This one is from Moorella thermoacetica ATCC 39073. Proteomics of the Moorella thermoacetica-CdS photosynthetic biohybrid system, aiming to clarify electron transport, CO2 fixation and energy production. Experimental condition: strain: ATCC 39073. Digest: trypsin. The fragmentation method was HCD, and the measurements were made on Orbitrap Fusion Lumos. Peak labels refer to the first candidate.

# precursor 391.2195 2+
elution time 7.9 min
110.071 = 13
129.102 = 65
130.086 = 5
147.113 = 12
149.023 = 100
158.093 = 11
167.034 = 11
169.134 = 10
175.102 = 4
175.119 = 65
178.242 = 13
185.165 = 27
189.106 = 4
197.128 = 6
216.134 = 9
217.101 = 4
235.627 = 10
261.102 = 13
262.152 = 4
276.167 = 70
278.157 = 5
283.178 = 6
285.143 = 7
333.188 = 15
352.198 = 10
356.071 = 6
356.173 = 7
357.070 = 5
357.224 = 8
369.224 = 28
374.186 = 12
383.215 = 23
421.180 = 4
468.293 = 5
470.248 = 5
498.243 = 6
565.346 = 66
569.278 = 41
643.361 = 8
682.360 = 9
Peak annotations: y1 = 175.119, y3 = 383.215, y4 = 498.243, y5 = 569.278, y5^2+ = 285.143, y6 = 682.360, y1-17 = 158.093, a2 = 185.165, immonium H = 110.071
Best match: VIADHAR
Match confidence: confident, 99%
Calculated mass: 780.4242 Da
Mass error: +0.3 ppm
Share of listed intensity explained: 28%
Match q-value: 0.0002